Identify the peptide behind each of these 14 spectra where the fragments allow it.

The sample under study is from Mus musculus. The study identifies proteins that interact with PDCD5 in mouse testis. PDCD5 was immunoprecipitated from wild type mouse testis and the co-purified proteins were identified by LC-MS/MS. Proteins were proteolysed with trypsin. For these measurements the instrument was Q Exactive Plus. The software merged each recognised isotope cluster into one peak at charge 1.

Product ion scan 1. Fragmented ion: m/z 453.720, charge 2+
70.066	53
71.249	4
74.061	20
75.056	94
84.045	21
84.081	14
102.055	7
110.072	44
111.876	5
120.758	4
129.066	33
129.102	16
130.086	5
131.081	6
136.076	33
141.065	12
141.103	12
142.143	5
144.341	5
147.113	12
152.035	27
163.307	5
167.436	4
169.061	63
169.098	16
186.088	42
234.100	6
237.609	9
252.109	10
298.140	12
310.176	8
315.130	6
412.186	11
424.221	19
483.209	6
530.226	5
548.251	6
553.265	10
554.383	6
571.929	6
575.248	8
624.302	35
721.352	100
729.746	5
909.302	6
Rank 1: GQPAENYK
Probability correct: 99%
Close rivals: -
Bond coverage: 6 of 7
Order taken from the database: G1-Q2
Annotated peaks:
immonium P 70.066
immonium E-18 84.045
immonium K-17 84.081
immonium E 102.055
y1-18 129.102
y1-17 130.086
immonium Y 136.076
internal-PA-28 141.103
y1 147.113
b2-17 169.061
internal-PA 169.098
b2 186.088
internal-PAE 298.140
y2 310.176
internal-AEN 315.130
internal-PAEN 412.186
y3 424.221
y4 553.265
internal-PAENY 575.248
y5 624.302
y6 721.352

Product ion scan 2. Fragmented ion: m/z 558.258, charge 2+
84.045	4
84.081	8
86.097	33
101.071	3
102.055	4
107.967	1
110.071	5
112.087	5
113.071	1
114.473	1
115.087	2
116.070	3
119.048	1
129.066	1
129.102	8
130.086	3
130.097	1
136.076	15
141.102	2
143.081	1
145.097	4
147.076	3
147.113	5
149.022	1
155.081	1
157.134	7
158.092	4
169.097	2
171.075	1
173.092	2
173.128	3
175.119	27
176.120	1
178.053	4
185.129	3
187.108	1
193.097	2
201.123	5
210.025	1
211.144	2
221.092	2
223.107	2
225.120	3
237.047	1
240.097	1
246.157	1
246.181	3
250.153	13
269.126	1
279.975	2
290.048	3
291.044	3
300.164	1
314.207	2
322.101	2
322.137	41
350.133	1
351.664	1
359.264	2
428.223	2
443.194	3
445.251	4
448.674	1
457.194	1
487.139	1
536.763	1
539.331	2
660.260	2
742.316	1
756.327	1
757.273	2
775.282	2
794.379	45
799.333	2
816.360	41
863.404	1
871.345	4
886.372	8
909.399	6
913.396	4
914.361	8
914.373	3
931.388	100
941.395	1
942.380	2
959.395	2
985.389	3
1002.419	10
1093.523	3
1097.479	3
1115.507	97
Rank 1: IADGYEQAAR, carrying a sodium ion in place of a proton (+21.982 Da) at an undetermined site
Probability correct: 90%
Close rivals: -
Annotated peaks:
immonium E-18 84.045
immonium L/I 86.097
immonium Q 101.071
immonium E 102.055
immonium R-17 112.087
internal-AA-28 115.087
immonium Y 136.076
internal-AA 143.081
a2 157.134
y1-17 158.092
y1 175.119
y1 iso1 176.120
b2 185.129
internal-GY-28 193.097
internal-GY 221.092
y2 246.157
y3-17 300.164
b3 322.137
internal-GYE 350.133
y4-17 428.223
y4 445.251
y8-18^2 457.194
y7 794.379
y8-17 914.361
y8 931.388
b9 941.395
y9 1002.419
p 1115.507

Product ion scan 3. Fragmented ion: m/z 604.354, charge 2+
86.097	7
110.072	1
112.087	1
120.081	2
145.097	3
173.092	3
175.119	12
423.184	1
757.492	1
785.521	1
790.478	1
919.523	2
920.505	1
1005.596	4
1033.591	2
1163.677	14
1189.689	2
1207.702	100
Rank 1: TAVETAVLLLR + a sodium ion in place of a proton (+21.982 Da) (site open)
Probability correct: 40%
Close rivals: -
Annotated peaks:
immonium L/I 86.097
immonium R-17 112.087
a2 145.097
b2 173.092
y1 175.119
b4 423.184
y7 785.521
y8-17 919.523
b9 920.505
a10 1005.596
b10 1033.591
p 1207.702

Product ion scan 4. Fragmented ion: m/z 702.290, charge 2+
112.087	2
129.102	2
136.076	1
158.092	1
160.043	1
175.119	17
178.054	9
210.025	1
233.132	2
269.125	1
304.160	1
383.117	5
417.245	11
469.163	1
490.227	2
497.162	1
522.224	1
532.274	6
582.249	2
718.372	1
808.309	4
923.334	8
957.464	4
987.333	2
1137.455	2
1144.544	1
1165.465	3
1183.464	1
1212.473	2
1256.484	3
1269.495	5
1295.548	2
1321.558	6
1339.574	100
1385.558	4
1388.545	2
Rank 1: GSTDNLM(ox)DDIER + a sodium ion in place of a proton (+21.982 Da) (site open)
Probability correct: 90%
Close rivals: -
Annotated peaks:
immonium R-17 112.087
y1-17 158.092
y1 175.119
y2 304.160
b4 383.117
y3 417.245
a5 469.163
b5 497.162
y4 532.274
b8-64 808.309
b9-64 923.334
y8-64 957.464
b9 987.333
b11-64 1165.465

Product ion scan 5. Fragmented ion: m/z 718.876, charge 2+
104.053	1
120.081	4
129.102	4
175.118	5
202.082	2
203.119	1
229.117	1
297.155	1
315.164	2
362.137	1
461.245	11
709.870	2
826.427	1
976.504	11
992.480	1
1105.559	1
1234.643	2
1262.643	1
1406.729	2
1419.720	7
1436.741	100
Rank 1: NSILAQVLDQSAR plus a sodium ion in place of a proton (+21.982 Da), site not determined
Probability correct: 40%
Close rivals: -
Annotated peaks:
y1 175.118
b2 202.082
b3-18 297.155
b3 315.164
y4 461.245
p-18^2 709.870
b9 976.504
y9-17 992.480
y10-17 1105.559
p 1436.741

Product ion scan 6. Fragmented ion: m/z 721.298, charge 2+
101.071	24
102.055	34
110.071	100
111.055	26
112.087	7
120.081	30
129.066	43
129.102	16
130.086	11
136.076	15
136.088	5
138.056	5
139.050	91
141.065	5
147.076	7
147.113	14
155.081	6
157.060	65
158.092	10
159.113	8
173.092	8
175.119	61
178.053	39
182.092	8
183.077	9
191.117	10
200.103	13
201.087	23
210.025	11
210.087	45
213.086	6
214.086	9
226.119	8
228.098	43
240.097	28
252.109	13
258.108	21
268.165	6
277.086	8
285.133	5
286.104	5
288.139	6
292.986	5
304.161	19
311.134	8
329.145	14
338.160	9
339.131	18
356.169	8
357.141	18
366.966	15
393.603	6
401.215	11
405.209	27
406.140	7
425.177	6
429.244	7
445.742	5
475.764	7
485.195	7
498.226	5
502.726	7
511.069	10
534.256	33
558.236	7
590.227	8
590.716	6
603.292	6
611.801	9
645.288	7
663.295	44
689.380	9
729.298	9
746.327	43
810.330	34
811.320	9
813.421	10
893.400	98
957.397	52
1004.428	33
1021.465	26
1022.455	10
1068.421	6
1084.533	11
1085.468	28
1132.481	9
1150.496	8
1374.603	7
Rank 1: (ac)-GGAEQFM(ox)EETER
Probability correct: 85%
Close rivals: -
Bond coverage: 10 of 11
Order taken from the database: G1-G2
Annotated peaks:
immonium Q 101.071
immonium E 102.055
immonium R-17 112.087
immonium F 120.081
a2 129.066
b2-18 139.050
b2 157.060
y1-17 158.092
internal-AE-28 173.092
y1 175.119
internal-AE-18 183.077
a3 200.103
internal-AE 201.087
b3-18 210.087
b3 228.098
internal-EQ-18 240.097
internal-EQ 258.108
internal-M(ox)E 277.086
y2 304.161
a4 329.145
b4-18 339.131
b4 357.141
y3 405.209
b5 485.195
y4 534.256
y5-18 645.288
y5 663.295
y6-64 746.327
y6 810.330
y7-64 893.400
y7 957.397
y8-64 1021.465
y8-17 1068.421
y9-64 1150.496

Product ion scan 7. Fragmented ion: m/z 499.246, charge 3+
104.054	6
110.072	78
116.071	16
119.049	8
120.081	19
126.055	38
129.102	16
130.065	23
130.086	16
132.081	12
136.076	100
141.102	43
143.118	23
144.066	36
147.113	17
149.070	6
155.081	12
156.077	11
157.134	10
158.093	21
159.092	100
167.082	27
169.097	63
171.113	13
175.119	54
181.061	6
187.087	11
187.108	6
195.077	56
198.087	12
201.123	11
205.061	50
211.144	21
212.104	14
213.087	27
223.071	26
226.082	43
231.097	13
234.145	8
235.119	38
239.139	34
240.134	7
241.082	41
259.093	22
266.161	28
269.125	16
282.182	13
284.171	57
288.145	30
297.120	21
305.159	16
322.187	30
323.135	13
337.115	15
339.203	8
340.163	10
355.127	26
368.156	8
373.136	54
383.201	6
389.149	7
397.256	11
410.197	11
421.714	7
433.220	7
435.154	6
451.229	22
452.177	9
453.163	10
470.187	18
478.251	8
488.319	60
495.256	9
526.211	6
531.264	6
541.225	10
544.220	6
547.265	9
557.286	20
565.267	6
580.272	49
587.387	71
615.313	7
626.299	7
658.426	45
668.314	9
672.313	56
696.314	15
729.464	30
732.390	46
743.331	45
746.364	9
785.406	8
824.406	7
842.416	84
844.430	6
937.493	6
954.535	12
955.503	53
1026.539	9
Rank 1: (ac)-ESNPALGIDC(cam)LHK
Probability correct: 90%
Close rivals: -
Bond coverage: 10 of 12
Order taken from the database: E1-S2, G7-I8
Annotated peaks:
immonium H 110.072
y1-18 129.102
y1-17 130.086
a1 144.066
y1 147.113
a2 231.097
b2-18 241.082
b2 259.093
y2-18 266.161
internal-PAL 282.182
y2 284.171
internal-PALG 339.203
b3-18 355.127
b3 373.136
internal-IDC(cam) 389.149
y3 397.256
y7^2 421.714
b4-18 452.177
b4-17 453.163
b4 470.187
y8^2 478.251
internal-DC(cam)LH 526.211
b5 541.225
y4 557.286
y5 672.313
y7 842.416
y8-18 937.493
y8 955.503
y9 1026.539

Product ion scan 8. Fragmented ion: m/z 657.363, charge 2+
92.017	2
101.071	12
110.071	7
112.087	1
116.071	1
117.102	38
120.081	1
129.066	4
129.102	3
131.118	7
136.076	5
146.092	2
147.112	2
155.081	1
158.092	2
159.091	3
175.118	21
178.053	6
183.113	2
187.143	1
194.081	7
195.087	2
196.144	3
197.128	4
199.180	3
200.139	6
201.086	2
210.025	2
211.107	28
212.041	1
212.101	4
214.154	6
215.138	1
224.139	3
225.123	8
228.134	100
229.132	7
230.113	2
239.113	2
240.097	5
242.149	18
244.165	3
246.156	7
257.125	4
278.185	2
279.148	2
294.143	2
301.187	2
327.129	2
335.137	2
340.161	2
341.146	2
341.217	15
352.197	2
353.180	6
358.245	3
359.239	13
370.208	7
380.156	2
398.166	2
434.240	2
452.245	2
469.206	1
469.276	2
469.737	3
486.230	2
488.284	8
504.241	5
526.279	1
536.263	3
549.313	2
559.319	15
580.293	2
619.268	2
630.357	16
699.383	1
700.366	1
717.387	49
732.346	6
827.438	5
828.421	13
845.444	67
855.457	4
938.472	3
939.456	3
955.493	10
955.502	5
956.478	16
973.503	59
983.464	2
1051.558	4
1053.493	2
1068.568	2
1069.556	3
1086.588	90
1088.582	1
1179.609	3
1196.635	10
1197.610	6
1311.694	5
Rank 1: no reliable match

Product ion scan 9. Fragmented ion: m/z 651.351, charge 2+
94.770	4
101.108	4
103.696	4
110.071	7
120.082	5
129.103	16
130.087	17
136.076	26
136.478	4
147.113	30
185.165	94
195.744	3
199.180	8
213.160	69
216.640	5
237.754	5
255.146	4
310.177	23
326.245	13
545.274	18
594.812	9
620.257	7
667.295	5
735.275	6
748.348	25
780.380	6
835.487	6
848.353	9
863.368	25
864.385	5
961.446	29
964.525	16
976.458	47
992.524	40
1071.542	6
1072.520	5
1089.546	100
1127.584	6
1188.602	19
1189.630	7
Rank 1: IVLLDSSLEYK + a sodium ion in place of a proton (+21.982 Da) (site open)
Probability correct: 90%
Close rivals: -
Annotated peaks:
immonium K 101.108
y1-18 129.103
y1-17 130.087
immonium Y 136.076
y1 147.113
a2 185.165
b2 213.160
y2 310.177
b3 326.245
y9^2 545.274
y10^2 594.812
y6 748.348
y7 863.368
y8 976.458
b9 992.524
y9-18 1071.542
y9-17 1072.520
y9 1089.546
y10 1188.602

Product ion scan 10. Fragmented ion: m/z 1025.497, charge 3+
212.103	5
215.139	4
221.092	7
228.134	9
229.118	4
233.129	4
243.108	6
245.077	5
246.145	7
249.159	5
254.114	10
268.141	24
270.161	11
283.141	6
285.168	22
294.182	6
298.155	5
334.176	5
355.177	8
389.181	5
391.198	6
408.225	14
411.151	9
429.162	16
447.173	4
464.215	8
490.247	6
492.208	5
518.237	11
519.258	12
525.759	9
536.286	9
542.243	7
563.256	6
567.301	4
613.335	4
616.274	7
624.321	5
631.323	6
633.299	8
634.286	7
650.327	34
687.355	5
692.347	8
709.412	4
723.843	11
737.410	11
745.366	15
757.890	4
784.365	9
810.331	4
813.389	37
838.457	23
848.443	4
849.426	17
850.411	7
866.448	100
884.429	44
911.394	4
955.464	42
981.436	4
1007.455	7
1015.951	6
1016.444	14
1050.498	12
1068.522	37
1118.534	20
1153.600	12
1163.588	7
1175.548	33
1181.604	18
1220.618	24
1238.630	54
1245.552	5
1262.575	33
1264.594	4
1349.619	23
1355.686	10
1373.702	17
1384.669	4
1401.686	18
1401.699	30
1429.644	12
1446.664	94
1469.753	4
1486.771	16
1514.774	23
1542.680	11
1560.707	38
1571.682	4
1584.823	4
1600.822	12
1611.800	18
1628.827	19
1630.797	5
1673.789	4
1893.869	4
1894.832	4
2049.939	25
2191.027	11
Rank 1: QRPGQGLEW(ox)IGRIAPGSGSTYYNEM(ox)FK
Probability correct: 40%
Close rivals: -
Annotated peaks:
internal-GQG 243.108
b2-17 268.141
internal-PGQ 283.141
b2 285.168
y2 294.182
b9-18^2 525.759
b5 567.301
b6 624.321
a7 709.412
b7 737.410
b15^2 838.457
b8-18 848.443
b8-17 849.426
b8 866.448
b9 1068.522
b10-18 1163.588
b10 1181.604
b11-18 1220.618
b11 1238.630
y17 1893.869
y19-18 2191.027

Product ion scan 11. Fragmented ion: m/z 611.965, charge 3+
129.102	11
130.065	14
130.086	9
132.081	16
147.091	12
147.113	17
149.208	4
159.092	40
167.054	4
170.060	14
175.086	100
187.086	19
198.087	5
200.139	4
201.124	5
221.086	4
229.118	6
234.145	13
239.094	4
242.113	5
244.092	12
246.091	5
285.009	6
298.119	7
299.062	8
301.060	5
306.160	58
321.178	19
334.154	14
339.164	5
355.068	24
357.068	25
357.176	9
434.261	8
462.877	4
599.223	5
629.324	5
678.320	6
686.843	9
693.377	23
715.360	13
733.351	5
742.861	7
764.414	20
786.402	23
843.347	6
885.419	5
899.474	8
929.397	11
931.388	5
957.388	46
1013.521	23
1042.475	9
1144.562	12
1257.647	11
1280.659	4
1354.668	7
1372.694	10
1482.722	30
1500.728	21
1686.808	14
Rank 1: unassigned

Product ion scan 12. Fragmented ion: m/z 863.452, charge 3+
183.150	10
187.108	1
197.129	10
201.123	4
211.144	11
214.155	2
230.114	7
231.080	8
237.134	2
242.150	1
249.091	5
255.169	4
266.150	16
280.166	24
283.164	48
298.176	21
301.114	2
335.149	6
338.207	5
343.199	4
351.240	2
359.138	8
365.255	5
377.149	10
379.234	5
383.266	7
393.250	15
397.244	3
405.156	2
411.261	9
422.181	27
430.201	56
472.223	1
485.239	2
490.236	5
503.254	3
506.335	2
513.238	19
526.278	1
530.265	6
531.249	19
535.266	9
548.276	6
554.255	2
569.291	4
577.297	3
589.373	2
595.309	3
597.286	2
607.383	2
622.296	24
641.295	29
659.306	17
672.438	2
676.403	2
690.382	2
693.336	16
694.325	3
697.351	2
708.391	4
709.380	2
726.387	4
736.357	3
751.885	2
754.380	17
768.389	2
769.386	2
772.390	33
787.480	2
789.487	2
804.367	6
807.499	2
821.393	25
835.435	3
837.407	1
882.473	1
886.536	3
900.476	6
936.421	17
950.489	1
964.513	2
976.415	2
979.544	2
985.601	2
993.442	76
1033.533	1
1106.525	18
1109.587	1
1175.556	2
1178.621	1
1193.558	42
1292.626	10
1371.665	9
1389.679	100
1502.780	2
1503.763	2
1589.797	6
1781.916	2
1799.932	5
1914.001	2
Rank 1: GVLMTQ(deam)SPLSLPVRLGDQASISC(cam)R selected as M+2
Probability correct: 85%
Close rivals: -
Bond coverage: 9 of 23
Order taken from the database: G1-R14, C23-R24
Annotated peaks:
internal-SPL-18 280.166
internal-SPL 298.176
internal-GDQ 301.114
y2 335.149
internal-SLPV 397.244
y3-17 405.156
internal-PLSL 411.261
y3 422.181
y4 535.266
internal-PLSLPV 607.383
y5 622.296
y6 693.336
y7-17 804.367
y7 821.393
y8 936.421
y9-17 976.415
y9 993.442
y10 1106.525

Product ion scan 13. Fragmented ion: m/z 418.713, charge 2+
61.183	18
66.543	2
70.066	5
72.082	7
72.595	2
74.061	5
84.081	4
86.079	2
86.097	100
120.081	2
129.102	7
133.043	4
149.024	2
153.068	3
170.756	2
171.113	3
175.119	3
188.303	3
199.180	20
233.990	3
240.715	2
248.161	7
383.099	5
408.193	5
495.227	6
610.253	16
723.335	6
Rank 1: LLDSC(cam)TK
Probability correct: 99%
Close rivals: -
Bond coverage: 5 of 6
Order taken from the database: T6-K7
Annotated peaks:
immonium T 74.061
immonium K-17 84.081
immonium L/I 86.097
y1-18 129.102
immonium C(cam) 133.043
a2 199.180
y2 248.161
y3 408.193
y4 495.227
y5 610.253
y6 723.335

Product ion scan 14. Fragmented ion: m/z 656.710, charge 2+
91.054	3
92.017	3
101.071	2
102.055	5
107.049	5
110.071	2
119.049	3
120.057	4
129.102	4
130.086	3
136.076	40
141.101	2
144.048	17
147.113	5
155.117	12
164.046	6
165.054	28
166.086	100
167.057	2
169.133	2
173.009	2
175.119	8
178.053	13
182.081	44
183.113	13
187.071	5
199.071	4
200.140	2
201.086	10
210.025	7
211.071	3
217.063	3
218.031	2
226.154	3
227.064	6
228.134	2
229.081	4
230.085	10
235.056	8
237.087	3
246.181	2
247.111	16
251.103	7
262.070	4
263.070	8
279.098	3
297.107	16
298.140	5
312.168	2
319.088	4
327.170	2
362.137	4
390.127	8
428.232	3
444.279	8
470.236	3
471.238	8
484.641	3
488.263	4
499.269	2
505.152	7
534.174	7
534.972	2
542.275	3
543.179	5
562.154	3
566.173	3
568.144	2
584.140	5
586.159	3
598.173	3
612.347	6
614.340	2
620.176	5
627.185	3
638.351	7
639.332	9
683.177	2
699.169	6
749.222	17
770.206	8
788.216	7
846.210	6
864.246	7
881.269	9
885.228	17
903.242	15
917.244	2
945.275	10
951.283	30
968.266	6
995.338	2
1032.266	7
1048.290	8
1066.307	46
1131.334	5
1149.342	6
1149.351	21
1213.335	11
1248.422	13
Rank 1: VM(ox)DSDEDDADY, carrying a sodium ion in place of a proton (+21.982 Da) at an undetermined site
Probability correct: 90%
Close rivals: -
Annotated peaks:
immonium E 102.055
immonium Y 136.076
y1 182.081
b2-64 183.113
b2 247.111
b3-64 298.140
y2 319.088
b3 362.137
y3 390.127
y4 505.152
y5 620.176
y6 749.222
y7 864.246
y8 951.283
y9-18 1048.290
y9 1066.307
b10 1131.334
y10-64 1149.342
y10 1213.335